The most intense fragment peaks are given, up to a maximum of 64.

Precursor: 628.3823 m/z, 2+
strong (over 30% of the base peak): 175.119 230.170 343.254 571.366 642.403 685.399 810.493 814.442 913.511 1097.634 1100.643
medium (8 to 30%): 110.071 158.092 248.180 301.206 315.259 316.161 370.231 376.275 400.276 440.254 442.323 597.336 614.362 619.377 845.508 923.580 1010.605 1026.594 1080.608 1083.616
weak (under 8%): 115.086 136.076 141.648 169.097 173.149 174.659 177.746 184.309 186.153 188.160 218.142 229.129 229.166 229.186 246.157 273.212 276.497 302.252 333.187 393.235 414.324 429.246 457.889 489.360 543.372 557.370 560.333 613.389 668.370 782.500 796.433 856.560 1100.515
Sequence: [TMT6plex]-LVEAPALSAR - 99%
Modifications: a TMT 6/10/11-plex tag on the N-terminus
Calculated monoisotopic mass: 1254.7499 Da
Error: +0.1 ppm
Explained intensity: 69%
Bonds covered: 8 of 9
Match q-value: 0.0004
Precursor neutral mass: 1254.750 Da
Order not shown by the fragments: P5-A6
Peak assignments: y(1)-NH3 at 158.092, int AP at 169.097, y(1) at 175.119, y(2)-NH3 at 229.129, intact tag at 230.170, y(2) at 246.157, a(1) at 315.259, y(3)-NH3 at 316.161, y(3) at 333.187, b(1) at 343.254, a(2) at 414.324, y(4)-NH3 at 429.246, int PALSA at 440.254, b(2) at 442.323, a(3) at 543.372, b(3) at 571.366, y(6)-NH3 at 597.336, y(6) at 614.362, p-H2O²⁺ at 619.377, b(4) at 642.403, y(7)-NH3 at 668.370, y(7) at 685.399, a(6) at 782.500, y(8)-H2O at 796.433, b(6) at 810.493, y(8) at 814.442, y(9) at 913.511, b(7) at 923.580, b(8) at 1010.605

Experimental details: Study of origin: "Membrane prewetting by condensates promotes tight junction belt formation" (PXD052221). The sample comes from Canis lupus familiaris. Peptides were generated by digestion with trypsin. Instrument for these spectra: Orbitrap Fusion Lumos.